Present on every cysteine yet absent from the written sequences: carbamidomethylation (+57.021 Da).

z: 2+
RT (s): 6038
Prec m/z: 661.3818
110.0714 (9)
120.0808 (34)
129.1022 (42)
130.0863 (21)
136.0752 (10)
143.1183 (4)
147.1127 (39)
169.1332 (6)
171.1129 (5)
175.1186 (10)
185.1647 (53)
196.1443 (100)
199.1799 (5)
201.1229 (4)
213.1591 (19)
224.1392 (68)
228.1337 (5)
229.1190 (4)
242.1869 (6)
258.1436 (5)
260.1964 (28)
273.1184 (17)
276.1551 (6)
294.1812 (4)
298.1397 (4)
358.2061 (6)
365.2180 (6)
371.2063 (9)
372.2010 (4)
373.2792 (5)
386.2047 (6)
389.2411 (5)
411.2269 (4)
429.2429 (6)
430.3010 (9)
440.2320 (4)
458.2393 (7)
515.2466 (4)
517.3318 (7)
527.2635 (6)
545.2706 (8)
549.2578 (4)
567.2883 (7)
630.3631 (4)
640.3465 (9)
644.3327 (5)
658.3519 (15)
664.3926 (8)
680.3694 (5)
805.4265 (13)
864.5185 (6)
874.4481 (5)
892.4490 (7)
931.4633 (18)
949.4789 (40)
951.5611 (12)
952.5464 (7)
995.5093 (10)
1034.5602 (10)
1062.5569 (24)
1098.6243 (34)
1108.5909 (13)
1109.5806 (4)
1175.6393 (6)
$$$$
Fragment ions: none made
Proposed sequence: not identified
Measured neutral mass: 1320.749 Da

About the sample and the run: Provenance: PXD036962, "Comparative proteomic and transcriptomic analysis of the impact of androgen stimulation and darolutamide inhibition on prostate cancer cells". In terms of species, the sample is from Homo sapiens. Sample details: strain: VCaP; material: prostate cancer cell line. Protein digestion was performed with trypsin. MS2 spectra: HCD, acquired on Q Exactive Plus.